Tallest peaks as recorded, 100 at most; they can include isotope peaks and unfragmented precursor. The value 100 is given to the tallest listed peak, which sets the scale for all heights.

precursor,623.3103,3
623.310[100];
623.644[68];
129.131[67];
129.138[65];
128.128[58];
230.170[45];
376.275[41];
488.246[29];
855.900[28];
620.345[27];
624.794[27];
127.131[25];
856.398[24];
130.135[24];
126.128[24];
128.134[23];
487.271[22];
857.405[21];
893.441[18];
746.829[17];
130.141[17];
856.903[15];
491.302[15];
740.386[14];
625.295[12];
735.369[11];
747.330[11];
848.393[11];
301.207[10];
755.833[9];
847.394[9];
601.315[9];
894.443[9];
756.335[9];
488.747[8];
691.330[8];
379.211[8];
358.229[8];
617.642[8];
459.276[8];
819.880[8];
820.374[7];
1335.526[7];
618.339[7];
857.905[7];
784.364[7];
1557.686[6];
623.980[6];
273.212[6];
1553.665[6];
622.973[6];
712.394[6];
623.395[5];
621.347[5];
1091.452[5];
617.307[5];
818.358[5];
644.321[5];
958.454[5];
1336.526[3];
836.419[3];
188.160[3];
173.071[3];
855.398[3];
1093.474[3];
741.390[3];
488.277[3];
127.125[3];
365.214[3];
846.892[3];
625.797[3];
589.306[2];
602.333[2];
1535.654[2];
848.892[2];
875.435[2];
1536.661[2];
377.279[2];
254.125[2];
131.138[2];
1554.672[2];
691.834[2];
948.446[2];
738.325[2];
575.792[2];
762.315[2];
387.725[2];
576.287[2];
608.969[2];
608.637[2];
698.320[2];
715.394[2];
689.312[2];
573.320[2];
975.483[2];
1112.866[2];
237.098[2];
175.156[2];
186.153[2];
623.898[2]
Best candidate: [+229.1629]-AGENRW[+31.9898]GTDEDK[+229.1629]
Match probability: 90%
Calculated mass: 1866.9114 Da; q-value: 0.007; Precursor neutral mass: 1866.909 Da; Order not fixed by the main ion series: none
Assignments: 376.275 y1, 491.302 y2, 620.345 y3, 735.369 y4, 836.419 y5, 893.441 y6, 691.330 y9^2+, 784.364 y11^2+, 301.207 b1, 358.229 b2, 487.271 b3, 601.315 b4, 379.211 b5^2+, 975.483 b6, 488.246 b6^2+, 689.312 b10^2+, 746.829 b11^2+, 602.333 y3-H2O, 875.435 y6-H2O, 740.386 b5-NH3, 958.454 b6-NH3, 273.212 a1, 459.276 a3, 573.320 a4, 617.307 precursor-H2O^3+, 617.642 precursor-NH3^3+, 623.310 precursor^3+, 230.170 cleaved tag, 126.128 reporter, 127.125 reporter, 127.131 reporter, 128.128 reporter, 128.134 reporter, 129.131 reporter, 129.138 reporter, 130.135 reporter, 130.141 reporter, 131.138 reporter, 377.279 y1 M+1, 488.277 b3 M+1, 488.747 b6^2+ M+1, 621.347 y3 M+1, 623.644 precursor^3+ M+1, 623.980 precursor^3+ M+2, 691.834 y9^2+ M+1, 741.390 b5-NH3 M+1, 747.330 b11^2+ M+1, 894.443 y6 M+1

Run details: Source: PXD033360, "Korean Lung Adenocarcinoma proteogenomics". Sampled organism(s): Homo sapiens. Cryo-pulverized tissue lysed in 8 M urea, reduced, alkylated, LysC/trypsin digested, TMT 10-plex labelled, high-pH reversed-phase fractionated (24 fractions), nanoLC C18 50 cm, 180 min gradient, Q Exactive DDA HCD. Sample details: material: lung tissue; clinical group: never-smoker lung adenocarcinoma without EGFR or ALK alteration; extract: tryptic peptides, high-pH reversed-phase fraction, global proteome; fraction: 13. Enzyme used for proteolysis: trypsin. Acquisition details: instrument Q Exactive, fragmentation HCD.